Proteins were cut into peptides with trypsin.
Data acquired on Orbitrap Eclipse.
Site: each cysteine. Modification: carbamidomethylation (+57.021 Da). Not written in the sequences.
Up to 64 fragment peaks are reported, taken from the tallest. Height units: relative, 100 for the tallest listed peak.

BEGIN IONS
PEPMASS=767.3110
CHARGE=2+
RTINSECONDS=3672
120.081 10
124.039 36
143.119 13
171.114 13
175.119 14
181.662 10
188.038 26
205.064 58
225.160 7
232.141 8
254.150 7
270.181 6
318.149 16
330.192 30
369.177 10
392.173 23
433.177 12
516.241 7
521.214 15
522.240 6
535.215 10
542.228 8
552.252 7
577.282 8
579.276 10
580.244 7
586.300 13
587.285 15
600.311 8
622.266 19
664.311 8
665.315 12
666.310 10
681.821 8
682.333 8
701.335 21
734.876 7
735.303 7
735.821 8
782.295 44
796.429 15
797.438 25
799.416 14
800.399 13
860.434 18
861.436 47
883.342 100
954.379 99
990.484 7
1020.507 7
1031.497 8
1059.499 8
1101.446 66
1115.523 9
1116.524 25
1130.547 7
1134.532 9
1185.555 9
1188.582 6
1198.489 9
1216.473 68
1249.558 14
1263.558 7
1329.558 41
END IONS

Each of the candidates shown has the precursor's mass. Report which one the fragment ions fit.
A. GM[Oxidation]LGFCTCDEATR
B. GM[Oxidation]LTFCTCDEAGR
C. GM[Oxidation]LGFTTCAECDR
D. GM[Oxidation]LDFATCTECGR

Candidate D: GM[Oxidation]LDFATCTECGR.

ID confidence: 99%
Peak assignments:
F immonium	120.08
y(1)	175.12
b(2)	205.06
y(2)	232.14
b(3)-CH4SO	254.15
b(3)	318.15
b(4)-CH4SO	369.18
y(3)	392.17
b(4)	433.18
y(4)	521.21
y(9)-H2O^2+	542.23
a(5)	552.25
b(5)	580.24
b(6)-CH4SO	587.29
y(5)	622.27
y(6)	782.30
y(7)	883.34
y(8)	954.38
y(9)	1101.45
y(10)	1216.47
y(11)	1329.56